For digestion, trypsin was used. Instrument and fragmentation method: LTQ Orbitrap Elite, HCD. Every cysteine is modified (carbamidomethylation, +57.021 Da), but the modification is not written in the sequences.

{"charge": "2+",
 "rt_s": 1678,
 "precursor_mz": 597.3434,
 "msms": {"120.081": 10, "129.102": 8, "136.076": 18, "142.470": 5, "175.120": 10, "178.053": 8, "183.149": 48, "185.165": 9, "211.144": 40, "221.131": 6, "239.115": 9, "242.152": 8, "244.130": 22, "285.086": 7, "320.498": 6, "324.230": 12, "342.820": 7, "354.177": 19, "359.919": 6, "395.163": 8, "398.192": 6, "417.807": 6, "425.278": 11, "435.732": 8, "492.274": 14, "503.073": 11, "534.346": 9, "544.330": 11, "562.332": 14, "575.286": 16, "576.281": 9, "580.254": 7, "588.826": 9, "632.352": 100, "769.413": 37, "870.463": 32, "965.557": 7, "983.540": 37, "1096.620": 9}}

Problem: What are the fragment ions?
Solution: {"y1": 175.120, "y5": 632.352, "y6": 769.413, "y7": 870.463, "y7^2+": 435.732, "y8": 983.540, "y8^2+": 492.274, "y9": 1096.620, "b2": 211.144, "b3": 324.230, "b4": 425.278, "b5": 562.332, "b5-H2O": 544.330, "a2": 183.149, "p-NH3^2+": 588.826, "internal TH": 239.115, "F immonium": 120.081}

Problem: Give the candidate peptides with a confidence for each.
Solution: PILTHPVFNR
Probability correct: 99%

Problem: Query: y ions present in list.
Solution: y1, y5, y6, y7, y8 and y9.

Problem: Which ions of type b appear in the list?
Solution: b2, b3, b4 and b5.

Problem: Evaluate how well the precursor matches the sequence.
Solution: Theoretical m/z 597.3431; mass error +0.5 ppm.

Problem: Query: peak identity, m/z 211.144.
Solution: m/z 211.144 is b2: the first 2 residues (PI), charge 1+.